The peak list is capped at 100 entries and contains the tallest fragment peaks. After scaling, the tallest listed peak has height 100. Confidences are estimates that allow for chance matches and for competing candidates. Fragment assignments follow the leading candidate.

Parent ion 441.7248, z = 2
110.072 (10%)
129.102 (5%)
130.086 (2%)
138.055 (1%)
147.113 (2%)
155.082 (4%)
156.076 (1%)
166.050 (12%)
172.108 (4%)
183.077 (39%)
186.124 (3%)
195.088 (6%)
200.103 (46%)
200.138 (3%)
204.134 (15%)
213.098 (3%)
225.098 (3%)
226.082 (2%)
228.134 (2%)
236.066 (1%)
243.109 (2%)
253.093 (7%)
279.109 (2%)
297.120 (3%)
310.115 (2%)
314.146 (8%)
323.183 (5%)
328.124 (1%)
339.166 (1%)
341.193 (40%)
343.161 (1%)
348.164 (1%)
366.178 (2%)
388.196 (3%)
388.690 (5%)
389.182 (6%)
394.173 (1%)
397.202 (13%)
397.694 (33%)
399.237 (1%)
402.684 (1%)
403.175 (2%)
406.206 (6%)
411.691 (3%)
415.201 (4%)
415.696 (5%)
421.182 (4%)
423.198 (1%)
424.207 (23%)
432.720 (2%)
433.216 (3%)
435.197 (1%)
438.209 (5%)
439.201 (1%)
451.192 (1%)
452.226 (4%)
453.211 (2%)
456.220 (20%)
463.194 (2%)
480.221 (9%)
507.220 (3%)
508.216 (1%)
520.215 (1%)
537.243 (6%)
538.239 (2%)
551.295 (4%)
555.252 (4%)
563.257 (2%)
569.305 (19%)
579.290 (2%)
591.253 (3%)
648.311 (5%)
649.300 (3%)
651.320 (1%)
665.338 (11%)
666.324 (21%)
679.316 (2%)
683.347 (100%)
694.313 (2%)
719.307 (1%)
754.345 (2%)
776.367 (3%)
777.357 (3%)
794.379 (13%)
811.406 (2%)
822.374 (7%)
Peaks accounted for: immonium H (110.072), y1-H2O (129.102), y1-NH3 (130.086), y1 (147.113), a2 (172.108), b2-NH3 (183.077), y2-H2O (186.124), int(HG) (195.088), b2 (200.103), int(NL-CO) (200.138), y2 (204.134), int(DH-CO) (225.098), int(NL) (228.134), int(QN) (243.109), int(DH) (253.093), b3-NH3 (297.120), int(DHG) (310.115), b3 (314.146), y3-H2O (323.183), y3 (341.193), int(NLD) (343.161), int(LDH) (366.178), y7-H2O 2+ (397.202), y7-NH3 2+ (397.694), y7 2+ (406.206), int(LDHG) (423.198), prec-H2O 2+ (432.720), prec-NH3 2+ (433.216), y4-H2O (438.209), y4 (456.220), int(NLDH) (480.221), y5-H2O (551.295), y5 (569.305), a6 (651.320), y6-H2O (665.338), y6-NH3 (666.324), b6 (679.316), y6 (683.347), b7-NH3 (719.307), y7-NH3 (794.379), y7 (811.406)
Peptide call: AQNLDHGK
Confidence in the match: 99%
Next best: nothing close
Mods: none; Formula: C36H59N13O13; Calculated monoisotopic mass: 881.4355 Da; Intensity explained: 76%; Bonds covered: 7 of 7; From protein: Small ribosomal subunit protein mS34 (MRPS34, P82930); Location: 106-113; Taxon: Homo sapiens; Measured neutral mass: 881.435 Da; Order taken from the database: none

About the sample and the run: Source species: Homo sapiens. Spectra were acquired by HCD fragmentation.